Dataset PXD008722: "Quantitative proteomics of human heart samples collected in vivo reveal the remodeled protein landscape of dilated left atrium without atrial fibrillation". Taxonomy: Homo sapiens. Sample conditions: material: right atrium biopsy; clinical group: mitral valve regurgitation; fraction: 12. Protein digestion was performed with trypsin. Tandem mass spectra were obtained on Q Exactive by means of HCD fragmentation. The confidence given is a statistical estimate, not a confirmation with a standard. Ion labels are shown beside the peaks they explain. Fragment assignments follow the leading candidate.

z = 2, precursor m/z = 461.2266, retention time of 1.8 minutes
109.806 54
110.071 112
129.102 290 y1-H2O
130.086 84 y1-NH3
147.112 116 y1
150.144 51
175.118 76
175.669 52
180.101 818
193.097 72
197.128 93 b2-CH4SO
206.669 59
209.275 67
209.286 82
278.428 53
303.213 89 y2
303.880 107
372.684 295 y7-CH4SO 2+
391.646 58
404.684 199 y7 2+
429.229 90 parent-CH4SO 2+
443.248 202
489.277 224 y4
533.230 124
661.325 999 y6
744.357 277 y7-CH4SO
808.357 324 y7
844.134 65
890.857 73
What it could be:
1. IM(ox)GDADRK, probability 0.99
Formula: C36H64N12O14S | Calculated mass: 920.4386 Da | Error: +0.1 ppm | Share of listed intensity explained: 59% | Bonds covered: 5 of 7 | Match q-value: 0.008 | Residues whose order the peaks leave open: G3-D4, A5-D6